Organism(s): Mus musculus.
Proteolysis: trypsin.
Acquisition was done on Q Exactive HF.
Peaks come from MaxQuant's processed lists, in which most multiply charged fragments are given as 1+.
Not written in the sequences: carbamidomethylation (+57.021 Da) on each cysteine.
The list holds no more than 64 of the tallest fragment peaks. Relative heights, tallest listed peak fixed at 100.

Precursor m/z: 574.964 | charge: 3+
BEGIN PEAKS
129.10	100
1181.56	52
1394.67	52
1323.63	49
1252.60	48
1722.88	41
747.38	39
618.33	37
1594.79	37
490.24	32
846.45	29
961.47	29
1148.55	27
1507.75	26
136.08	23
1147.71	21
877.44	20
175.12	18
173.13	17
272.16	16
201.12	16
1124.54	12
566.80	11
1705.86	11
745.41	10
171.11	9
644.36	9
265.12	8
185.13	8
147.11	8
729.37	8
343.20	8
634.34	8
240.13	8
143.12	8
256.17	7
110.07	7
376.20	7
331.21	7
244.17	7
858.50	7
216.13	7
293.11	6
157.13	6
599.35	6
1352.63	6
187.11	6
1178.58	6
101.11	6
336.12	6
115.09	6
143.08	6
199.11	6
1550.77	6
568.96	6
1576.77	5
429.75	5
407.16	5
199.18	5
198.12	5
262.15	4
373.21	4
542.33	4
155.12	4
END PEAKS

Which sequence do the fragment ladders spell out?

The precursor ion (m/z 574.964, charge 3+) has a neutral mass of 1721.870 Da.

The y ladder begins at 19.018 (water plus a proton) and is read from the C-terminus:
y1 175.12: +156.10 = R
y2 262.15: +87.03 = S
y3 376.20: +114.05 = N
y4 490.24: +114.04 = N
y5 618.33: +128.09 = K
y6 747.38: +129.05 = E
y7 846.45: +99.07 = V
y8 961.47: +115.02 = D
y9 1124.54: +163.07 = Y
y10 1181.56: +57.02 = G
y11 1252.60: +71.04 = A
y12 1323.63: +71.03 = A
y13 1394.67: +71.04 = A
y14 1507.75: +113.08 = L/I
y15 1594.79: +87.04 = S
Going from the last y ion to the whole peptide (MH+): 128.09 = K

Stepping through the b ions from the N-terminus, beginning from a proton (1.007):
b2 216.13: +215.12 = a gap that may be K + S (this step gives no order)
b ion 542.33: +326.20 = an unread stretch
b ion 599.35: +57.02 = G
b ion 877.44: +278.09 = a gap that may be D + Y, or F + M, or M + M(+15.99) (this step gives no order)

The peptide assignment is KSLAAAGYDVEKNNSR, for which the calculated mass is 1721.870 Da. Caveat: nothing in these steps tells L from I.

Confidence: 0.99
Ions assigned:
y10 1181.56
y13 1394.67
y12 1323.63
y11 1252.60
precursor 1722.88
y6 747.38
y5 618.33
y15 1594.79
y4 490.24
y7 846.45
y8 961.47
y14 1507.75
immonium Y 136.08
b9 877.44
y1 175.12
int(SL-CO) 173.13
int(SLA) 272.16
int(SL) 201.12
y9 1124.54
int(LA) 185.13
y6-H2O 729.37
int(SLAA) 343.20
int(LAA) 256.17
y3 376.20
b2 216.13
int(LA-CO) 157.13
b7 599.35
a1 101.11
int(GYD) 336.12
int(AA-CO) 115.09
int(AA) 143.08
b2-NH3 199.11
precursor-H2O+++ 568.96
y15-H2O 1576.77
int(AGYD) 407.16
b2-H2O 198.12
y2 262.15
b6 542.33